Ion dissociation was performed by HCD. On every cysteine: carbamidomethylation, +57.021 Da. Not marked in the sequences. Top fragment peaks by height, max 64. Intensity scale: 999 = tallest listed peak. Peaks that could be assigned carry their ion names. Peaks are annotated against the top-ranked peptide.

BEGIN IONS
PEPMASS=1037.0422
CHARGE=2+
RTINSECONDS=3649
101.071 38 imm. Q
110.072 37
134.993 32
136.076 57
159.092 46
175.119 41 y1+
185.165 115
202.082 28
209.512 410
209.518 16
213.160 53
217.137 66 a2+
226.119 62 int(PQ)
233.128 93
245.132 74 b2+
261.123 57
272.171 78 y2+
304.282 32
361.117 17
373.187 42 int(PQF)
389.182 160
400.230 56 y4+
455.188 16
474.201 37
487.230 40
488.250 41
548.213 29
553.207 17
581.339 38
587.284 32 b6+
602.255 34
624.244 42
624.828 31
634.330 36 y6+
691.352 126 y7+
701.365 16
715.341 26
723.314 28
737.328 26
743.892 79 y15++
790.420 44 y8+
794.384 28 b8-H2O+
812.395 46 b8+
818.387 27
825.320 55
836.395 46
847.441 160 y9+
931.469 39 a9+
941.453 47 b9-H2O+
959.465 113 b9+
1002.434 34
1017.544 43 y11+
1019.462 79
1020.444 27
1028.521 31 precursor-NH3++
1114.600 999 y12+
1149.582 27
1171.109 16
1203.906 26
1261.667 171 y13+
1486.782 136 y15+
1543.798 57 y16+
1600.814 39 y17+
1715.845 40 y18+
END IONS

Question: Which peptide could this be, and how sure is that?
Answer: MLLDGGPQFPGLGVGSFGAPR [90%]